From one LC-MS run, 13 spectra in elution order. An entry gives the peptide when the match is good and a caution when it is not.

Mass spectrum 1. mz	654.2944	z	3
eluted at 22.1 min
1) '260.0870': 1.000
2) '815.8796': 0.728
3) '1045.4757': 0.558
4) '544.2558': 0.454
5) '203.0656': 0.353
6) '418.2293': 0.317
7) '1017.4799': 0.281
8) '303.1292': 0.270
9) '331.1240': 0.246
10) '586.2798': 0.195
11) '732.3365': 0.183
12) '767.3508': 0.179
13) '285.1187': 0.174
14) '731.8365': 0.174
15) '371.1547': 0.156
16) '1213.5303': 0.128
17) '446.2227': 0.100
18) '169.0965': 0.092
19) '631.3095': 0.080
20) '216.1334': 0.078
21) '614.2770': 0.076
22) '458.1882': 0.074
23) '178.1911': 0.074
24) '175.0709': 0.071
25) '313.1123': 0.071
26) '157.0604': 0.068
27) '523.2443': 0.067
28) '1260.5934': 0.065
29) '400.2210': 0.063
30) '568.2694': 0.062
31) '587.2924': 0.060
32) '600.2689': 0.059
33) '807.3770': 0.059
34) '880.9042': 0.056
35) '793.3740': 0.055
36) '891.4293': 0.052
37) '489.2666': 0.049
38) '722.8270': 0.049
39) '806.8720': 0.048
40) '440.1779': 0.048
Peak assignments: y4 (418.2293) | y5 (489.2666) | y11 (1045.4757) | y11^2 (523.2443) | y12^2 (587.2924) | y13 (1260.5934) | y15^2 (731.8365) | y16^2 (767.3508) | y17^2 (815.8796) | b2 (203.0656) | b3 (260.0870) | b4 (331.1240) | y2-H2O (216.1334) | y4-H2O (400.2210) | y15-H2O^2 (722.8270) | y17-H2O^2 (806.8720) | b4-H2O (313.1123) | a2 (175.0709) | a4 (303.1292) | int AP (169.0965) | int PASD (371.1547) | int PASDS (458.1882) | int PASDSK (586.2798) | y15^2 M+1 (732.3365) | y17-H2O^2 M+1 (807.3770)
Top hit: SDGAPASDSKPGS[+27.9949]SEAAPSSK (40%) / SDGAPASDSKPGSS[+27.9949]EAAPSSK (40%) / other (20%)
Same sequence; the site is what is uncertain.
Source protein: Brain acid soluble protein 1 (BASP1, P80723)

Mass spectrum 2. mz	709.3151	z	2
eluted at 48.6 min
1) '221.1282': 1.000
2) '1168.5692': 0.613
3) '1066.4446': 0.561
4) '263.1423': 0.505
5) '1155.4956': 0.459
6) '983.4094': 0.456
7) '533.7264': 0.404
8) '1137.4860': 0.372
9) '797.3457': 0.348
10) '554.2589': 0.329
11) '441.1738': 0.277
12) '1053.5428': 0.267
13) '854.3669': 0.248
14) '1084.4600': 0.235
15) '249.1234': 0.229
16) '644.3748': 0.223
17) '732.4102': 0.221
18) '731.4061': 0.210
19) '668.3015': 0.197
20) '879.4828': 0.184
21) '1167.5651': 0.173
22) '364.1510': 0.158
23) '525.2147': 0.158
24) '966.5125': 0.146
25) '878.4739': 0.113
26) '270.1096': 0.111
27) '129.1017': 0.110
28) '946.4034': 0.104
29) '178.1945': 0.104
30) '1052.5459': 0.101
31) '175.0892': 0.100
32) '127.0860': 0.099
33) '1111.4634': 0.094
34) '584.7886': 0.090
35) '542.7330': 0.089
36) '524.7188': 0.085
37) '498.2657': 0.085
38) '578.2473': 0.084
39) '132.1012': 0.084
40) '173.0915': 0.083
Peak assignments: y1 (132.1012) | y2 (263.1423) | b4 (441.1738) | b5 (554.2589) | b6 (668.3015) | b7 (797.3457) | b8 (854.3669) | b9 (983.4094) | b10 (1084.4600) | b10^2 (542.7330) | b11 (1155.4956) | b11^2 (578.2473) | b10-H2O (1066.4446) | b10-H2O^2 (533.7264) | b11-H2O (1137.4860) | int TA (173.0915)
Top hit: SSEHINEGETAML (99%)
Source protein: Basigin (BSG, P35613); Peptide ends: one end was not made by the enzyme

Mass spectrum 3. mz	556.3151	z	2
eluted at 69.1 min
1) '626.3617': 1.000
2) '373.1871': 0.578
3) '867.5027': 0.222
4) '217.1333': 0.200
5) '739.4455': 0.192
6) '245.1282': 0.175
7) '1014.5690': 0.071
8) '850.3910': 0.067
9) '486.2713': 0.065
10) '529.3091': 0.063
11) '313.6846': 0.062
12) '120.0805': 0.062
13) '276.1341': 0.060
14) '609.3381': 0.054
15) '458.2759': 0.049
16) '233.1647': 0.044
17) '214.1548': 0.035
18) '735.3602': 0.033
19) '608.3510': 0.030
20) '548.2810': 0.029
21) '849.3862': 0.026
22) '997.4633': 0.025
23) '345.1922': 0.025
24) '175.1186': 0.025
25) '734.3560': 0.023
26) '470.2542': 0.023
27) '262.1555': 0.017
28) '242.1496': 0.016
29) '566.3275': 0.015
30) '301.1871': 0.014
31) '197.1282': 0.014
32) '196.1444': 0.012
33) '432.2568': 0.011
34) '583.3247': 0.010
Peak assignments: y1 (175.1186) | y4 (432.2568) | y5 (529.3091) | y6 (626.3617) | y6^2 (313.6846) | y7 (739.4455) | y8 (867.5027) | y9 (1014.5690) | b2 (245.1282) | b3 (373.1871) | b4 (486.2713) | b5 (583.3247) | y6-H2O (608.3510) | y6-NH3 (609.3381) | a2 (217.1333) | a3 (345.1922) | a4 (458.2759) | int QI-CO (214.1548) | int QI (242.1496) | int FQ (276.1341) | immonium F (120.0805)
Top hit: PFQIPPGSLR (99%)
Source protein: Inositol polyphosphate 5-phosphatase K (INPP5K, Q9BT40)

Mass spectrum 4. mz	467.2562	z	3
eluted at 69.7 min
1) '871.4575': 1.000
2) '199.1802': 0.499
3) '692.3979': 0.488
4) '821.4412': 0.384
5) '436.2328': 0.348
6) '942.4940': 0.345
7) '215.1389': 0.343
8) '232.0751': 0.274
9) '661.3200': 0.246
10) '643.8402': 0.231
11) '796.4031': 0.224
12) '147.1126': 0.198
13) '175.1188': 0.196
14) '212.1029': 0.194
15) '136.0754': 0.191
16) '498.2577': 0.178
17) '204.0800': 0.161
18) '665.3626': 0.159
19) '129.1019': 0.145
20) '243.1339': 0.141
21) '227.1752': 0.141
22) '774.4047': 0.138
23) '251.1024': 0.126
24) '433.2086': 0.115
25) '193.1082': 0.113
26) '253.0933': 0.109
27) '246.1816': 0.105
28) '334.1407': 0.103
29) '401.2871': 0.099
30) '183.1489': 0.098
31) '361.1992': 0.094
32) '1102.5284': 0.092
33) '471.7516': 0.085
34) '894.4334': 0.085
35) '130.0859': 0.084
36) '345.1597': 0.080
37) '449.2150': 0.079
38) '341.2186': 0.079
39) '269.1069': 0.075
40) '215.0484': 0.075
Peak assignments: y1 (147.1126) | y2 (246.1816) | y11^2 (643.8402) | b8 (894.4334) | y1-H2O (129.1019) | y1-NH3 (130.0859)
Top hit: LGQEHDITLFVK (85%) / other (15%)
Source protein: Chloride intracellular channel protein 6 (CLIC6, Q96NY7); Peptide ends: one end was not made by the enzyme

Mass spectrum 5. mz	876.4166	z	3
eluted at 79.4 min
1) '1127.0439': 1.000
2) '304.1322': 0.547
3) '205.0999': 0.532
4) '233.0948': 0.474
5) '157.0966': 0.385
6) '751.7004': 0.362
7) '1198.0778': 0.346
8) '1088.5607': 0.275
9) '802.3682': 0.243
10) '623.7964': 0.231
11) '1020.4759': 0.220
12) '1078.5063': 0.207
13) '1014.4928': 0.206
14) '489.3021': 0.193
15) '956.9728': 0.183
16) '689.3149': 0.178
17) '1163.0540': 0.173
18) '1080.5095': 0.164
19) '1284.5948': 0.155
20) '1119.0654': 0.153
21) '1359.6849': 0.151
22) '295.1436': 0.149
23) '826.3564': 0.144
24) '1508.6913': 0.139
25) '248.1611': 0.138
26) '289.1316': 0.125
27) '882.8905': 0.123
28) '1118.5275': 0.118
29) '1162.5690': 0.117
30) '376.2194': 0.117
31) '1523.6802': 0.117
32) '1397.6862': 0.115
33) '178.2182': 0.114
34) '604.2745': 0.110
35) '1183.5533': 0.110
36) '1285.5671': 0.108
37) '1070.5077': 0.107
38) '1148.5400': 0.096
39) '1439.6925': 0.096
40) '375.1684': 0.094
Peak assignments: y2 (248.1611) | y3 (376.2194) | y4 (489.3021) | y17^2 (956.9728) | y18^2 (1014.4928) | y19^2 (1078.5063) | y20^2 (1127.0439) | y21^2 (1162.5690) | y22^2 (1198.0778) | b2 (233.0948) | b3 (304.1322) | b4 (375.1684) | y20-NH3^2 (1118.5275) | a2 (205.0999)
Top hit: TMAAPQDSLRPGEED[-18.0106]EGMQLLQTK (15%) / TMAAPQDS[-18.0106]LRPGEEDEGMQLLQTK (10%) / TMAAPQDSLRPGEE[-18.0106]DEGMQLLQTK (5%) / TMAAPQDSLRPGE[-18.0106]EDEGMQLLQTK (5%) / other (65%)
Same sequence; the site is what is uncertain.

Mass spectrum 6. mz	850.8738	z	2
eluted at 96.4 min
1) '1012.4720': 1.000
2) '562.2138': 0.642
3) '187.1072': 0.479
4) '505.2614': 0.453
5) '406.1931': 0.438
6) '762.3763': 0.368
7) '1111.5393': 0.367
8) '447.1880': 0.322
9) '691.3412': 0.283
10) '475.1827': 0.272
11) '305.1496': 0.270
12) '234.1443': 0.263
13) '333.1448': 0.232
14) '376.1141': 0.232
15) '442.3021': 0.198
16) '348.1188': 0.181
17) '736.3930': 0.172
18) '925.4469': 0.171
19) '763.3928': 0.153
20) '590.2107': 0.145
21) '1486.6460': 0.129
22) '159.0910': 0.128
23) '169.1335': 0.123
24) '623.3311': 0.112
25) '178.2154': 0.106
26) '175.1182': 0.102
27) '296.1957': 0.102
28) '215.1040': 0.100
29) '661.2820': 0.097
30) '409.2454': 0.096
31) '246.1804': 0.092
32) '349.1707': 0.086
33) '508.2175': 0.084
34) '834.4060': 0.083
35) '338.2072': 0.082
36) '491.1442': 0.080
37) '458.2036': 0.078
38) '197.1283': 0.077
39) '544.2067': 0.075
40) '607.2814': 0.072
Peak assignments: y2 (234.1443) | y3 (349.1707) | y4 (406.1931) | y5 (505.2614) | y6 (691.3412) | y7 (762.3763) | y8 (925.4469) | y9 (1012.4720) | y10 (1111.5393) | y13 (1486.6460) | b2 (215.1040) | b5 (590.2107) | a2 (187.1072) | a5 (562.2138) | int N[-17.0265]DY (376.1141) | int WVGD (458.2036) | int VN[-17.0265]DY (475.1827) | int SYAW (508.2175) | immonium W (159.0910)
Top hit: DVN[-17.0265]DYVSYAWVGDSK (70%) / other (30%)

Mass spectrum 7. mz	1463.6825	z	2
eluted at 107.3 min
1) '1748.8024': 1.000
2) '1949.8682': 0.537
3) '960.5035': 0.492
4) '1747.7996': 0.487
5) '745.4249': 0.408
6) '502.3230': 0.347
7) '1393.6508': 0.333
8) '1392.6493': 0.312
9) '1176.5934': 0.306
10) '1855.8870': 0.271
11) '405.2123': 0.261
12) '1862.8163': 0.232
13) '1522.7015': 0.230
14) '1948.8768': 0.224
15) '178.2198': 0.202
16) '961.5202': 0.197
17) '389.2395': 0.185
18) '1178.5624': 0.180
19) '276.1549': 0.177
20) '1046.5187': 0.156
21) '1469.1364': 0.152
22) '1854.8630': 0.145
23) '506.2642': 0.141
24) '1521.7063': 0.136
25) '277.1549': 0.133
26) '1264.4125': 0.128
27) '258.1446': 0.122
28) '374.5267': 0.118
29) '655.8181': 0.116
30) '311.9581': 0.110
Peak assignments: y10 (1176.5934) | y12 (1392.6493) | y15 (1748.8024) | y12 M+1 (1393.6508)
Top hit: QTGDN[+0.9840]LSSM[+15.9949]LLENLTDNESENTNLKK as its M+1 isotope (35%) / QTGDNLSSM[+15.9949]LLEN[+0.9840]LTDNESENTNLKK as its M+1 isotope (15%) / Q[+0.9840]TGDNLSSM[+15.9949]LLENLTDNESENTNLKK as its M+1 isotope (5%) / other (45%)

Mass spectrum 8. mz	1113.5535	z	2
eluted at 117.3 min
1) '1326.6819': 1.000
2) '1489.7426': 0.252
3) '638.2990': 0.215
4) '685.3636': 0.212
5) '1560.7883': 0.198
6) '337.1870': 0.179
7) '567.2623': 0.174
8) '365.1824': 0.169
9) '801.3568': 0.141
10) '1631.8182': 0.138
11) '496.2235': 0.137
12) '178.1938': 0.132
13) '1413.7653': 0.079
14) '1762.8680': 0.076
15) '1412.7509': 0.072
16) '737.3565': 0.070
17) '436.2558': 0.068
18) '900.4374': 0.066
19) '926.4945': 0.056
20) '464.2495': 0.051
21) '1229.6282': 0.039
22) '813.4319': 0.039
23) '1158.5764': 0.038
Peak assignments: y7 (685.3636) | y8 (813.4319) | y9 (926.4945) | y11 (1158.5764) | y12 (1229.6282) | y13 (1326.6819) | y14 (1489.7426) | y15 (1560.7883) | y16 (1631.8182) | y17 (1762.8680) | b5 (464.2495) | b8 (737.3565) | b9 (900.4374) | a5 (436.2558) | int PD[-18.0106]GI (365.1824) | int PD[-18.0106]GIM (496.2235) | int PD[-18.0106]GIMA (567.2623)
Top hit: VPD[-18.0106]GIMAAYPATMLQPAASPSR (35%) / other (65%)

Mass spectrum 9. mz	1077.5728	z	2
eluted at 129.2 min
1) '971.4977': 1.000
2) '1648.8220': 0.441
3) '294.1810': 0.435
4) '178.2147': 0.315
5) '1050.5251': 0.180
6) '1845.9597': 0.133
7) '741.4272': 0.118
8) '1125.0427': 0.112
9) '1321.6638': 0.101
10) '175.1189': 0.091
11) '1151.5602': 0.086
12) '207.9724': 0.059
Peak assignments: y1 (175.1189) | y7 (741.4272) | y10 (1050.5251) | y11 (1151.5602) | y13 (1321.6638) | y16 (1648.8220) | y19^2 (971.4977) | int PPV (294.1810)
Top hit: VLPPVPTEGLTPD[-18.0106]DVPALADR (20%) / VLPPVPTEGLTPDD[-18.0106]VPALADR (20%) / other (60%)
Same sequence; the site is what is uncertain.

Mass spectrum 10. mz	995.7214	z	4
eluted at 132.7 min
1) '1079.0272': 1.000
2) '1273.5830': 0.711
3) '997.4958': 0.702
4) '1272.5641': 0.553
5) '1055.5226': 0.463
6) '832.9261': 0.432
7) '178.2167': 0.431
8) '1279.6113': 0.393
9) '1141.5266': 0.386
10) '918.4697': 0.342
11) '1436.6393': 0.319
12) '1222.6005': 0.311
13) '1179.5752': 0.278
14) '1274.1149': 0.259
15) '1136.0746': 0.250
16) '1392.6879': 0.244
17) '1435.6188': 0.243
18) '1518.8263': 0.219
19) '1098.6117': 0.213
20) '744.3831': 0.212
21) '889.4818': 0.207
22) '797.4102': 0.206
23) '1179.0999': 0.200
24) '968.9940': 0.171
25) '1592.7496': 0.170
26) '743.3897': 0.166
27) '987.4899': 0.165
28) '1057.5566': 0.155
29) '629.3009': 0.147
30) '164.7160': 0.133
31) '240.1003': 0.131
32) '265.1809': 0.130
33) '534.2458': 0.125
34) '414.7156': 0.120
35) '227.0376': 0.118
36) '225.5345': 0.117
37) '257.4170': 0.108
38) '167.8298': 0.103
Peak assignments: y9 (918.4697) | y10 (1055.5226) | y12 (1279.6113) | y13 (1392.6879) | y18^2 (968.9940) | y19^2 (997.4958) | y20^2 (1079.0272) | y23^2 (1222.6005) | b9 (987.4899) | b11 (1141.5266) | b12 (1272.5641) | b13 (1435.6188) | y14-H2O^2 (744.3831)
Top hit: ASLYLSTHNGN[-17.0265]MYTSSLYGC[+57.0215]LASLLSHHSAQELAGSR (25%) / ASLYLSTHN[-17.0265]GNMYTSSLYGC[+57.0215]LASLLSHHSAQELAGSR (10%) / other (65%)
Same sequence; the site is what is uncertain.

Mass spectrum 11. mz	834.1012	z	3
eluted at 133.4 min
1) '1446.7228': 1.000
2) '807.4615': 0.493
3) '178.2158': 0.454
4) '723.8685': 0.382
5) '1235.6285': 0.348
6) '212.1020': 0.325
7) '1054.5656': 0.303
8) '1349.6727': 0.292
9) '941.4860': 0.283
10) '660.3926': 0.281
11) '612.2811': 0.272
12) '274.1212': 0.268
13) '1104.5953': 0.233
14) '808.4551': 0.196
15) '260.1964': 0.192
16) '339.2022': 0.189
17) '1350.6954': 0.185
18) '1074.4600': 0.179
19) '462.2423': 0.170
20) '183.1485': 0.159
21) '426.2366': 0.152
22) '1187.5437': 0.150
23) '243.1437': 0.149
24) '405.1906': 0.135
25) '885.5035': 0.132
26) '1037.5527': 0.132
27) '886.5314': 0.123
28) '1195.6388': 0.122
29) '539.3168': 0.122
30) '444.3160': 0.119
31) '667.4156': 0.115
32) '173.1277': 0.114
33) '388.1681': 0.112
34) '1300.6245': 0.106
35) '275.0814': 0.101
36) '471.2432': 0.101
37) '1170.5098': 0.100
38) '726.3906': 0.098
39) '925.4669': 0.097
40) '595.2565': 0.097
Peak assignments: y2 (260.1964) | y4 (444.3160) | y6 (660.3926) | y7 (807.4615) | y10 (1104.5953) | y11 (1235.6285) | y12 (1349.6727) | y13 (1446.7228) | y13^2 (723.8685) | b2 (274.1212) | b3 (388.1681) | b6 (726.3906) | b8 (941.4860) | b8^2 (471.2432) | b9 (1054.5656) | b8-H2O^2 (462.2423) | b9-NH3 (1037.5527) | int PN (212.1020) | int NK (243.1437) | int C[+57.0215]N (275.0814) | int PIQ (339.2022) | int PIQS (426.2366) | int PIQSL (539.3168)
Top hit: LC[+57.0215]NKPIQSLPNMD[-18.0106]SIFSEALLK (70%) / LC[+57.0215]NKPIQSLPNMDS[-18.0106]IFSEALLK (20%)
Same sequence; the site is what is uncertain.
Source protein: Peroxisomal bifunctional enzyme (EHHADH, Q08426)

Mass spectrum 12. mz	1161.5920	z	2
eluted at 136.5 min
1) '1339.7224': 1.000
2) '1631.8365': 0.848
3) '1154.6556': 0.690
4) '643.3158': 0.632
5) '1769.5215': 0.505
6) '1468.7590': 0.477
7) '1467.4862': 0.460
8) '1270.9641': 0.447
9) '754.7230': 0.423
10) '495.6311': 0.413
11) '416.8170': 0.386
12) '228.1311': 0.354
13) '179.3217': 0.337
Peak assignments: y7 (643.3158) | y12 (1154.6556) | y14 (1339.7224) | y15 (1468.7590) | y16 (1631.8365) | b2 (228.1311)
Top hit: NLSFDIYEGQITALLGHSGTGK as its M+1 isotope (90%)
Source protein: Cholesterol transporter ABCA5 (ABCA5, Q8WWZ7)

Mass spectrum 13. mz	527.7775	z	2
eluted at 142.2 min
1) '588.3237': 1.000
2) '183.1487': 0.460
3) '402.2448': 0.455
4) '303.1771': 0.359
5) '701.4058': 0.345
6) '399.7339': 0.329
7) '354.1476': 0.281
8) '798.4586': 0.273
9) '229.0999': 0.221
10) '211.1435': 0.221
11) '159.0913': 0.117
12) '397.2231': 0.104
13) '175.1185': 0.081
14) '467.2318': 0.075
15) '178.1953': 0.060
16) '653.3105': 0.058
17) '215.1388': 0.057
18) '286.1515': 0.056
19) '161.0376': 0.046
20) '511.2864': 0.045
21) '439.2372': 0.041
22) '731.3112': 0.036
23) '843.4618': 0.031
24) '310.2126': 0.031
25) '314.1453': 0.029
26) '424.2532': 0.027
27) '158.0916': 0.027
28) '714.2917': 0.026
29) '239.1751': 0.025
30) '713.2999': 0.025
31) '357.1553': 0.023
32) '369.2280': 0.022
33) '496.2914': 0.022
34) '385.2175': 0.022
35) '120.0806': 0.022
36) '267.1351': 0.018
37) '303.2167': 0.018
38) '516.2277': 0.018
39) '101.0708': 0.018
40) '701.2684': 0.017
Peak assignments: y1 (175.1185) | y3 (303.1771) | y4 (402.2448) | y5 (588.3237) | y6 (701.4058) | y7 (798.4586) | y7^2 (399.7339) | b3 (354.1476) | b4 (467.2318) | b5 (653.3105) | y1-NH3 (158.0916) | y3-NH3 (286.1515) | y4-NH3 (385.2175) | a2 (229.0999) | a4 (439.2372) | int IP-CO (183.1487) | int IP (211.1435) | int PLW (397.2231) | int PLWV (496.2914) | immonium W (159.0913)
Top hit: C[+39.9949]IPLWVGAR (75%) / other (25%)

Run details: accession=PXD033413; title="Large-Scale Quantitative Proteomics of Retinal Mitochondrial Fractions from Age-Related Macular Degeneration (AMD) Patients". Sample: Homo sapiens. Label-free quantitative proteomics of organelle (mitochondria)-enriched fractions of retinal pigment epithelium from human donor eyes, comparing donors without AMD (Minnesota Grading System stage 1) with donors with early AMD (stage 2). The aim is to find dysregulation of the RPE mitochondrial proteome during the transition from healthy aging to early AMD. Proteins were proteolysed with trypsin. Measurements were performed with Orbitrap Fusion Lumos as the instrument.